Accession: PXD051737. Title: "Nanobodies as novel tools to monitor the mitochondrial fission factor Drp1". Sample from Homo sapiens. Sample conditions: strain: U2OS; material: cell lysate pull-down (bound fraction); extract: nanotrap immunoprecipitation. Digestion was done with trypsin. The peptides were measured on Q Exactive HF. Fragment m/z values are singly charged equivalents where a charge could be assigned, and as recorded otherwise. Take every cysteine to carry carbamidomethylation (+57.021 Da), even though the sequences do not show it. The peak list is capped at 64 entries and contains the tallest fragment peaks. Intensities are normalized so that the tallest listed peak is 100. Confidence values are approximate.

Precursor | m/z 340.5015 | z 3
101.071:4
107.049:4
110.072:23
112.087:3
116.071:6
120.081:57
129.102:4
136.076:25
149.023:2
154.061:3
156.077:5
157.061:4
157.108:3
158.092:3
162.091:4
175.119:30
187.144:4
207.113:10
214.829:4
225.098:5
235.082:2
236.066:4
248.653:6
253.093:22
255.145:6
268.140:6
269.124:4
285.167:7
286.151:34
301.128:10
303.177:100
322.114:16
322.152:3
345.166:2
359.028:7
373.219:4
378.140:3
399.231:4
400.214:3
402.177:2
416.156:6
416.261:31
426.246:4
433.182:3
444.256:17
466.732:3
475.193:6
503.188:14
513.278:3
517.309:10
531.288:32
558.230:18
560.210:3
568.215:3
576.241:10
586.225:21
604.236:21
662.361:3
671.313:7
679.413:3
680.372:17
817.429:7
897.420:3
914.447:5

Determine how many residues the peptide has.
8 amino acid residues.

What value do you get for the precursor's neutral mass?
Take the m/z, subtract 1.00728, multiply what remains by 3, and you get 1018.483 Da.

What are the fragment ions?
303.177,y2+
286.151,y2-NH3+
416.261,y3+
175.119,y1+
136.076,immonium Y
110.072,immonium H
253.093,internal-DH
604.236,b5+
586.225,b5-H2O+
680.372,y5+
322.114,b3-H2O+
503.188,b4+
517.309,y4+
576.241,a5+
301.128,internal-HY
285.167,y2-H2O+
817.429,y6+
416.156,internal-DHY
475.193,a4+
225.098,internal-DH-CO
914.447,y7-H2O+
101.071,immonium Q
399.231,y3-NH3+
112.087,immonium R-NH3
466.732,y7++
157.108,y1-H2O+
662.361,y5-H2O+
400.214,y6-H2O++
158.092,y1-NH3+
402.177,internal-HYT

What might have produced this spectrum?
SDHYTIQR (99%)

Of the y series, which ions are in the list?
y1, y2, y3, y4, y5, y6 and y7.

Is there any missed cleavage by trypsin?
Zero missed sites.

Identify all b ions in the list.
b4 and b5.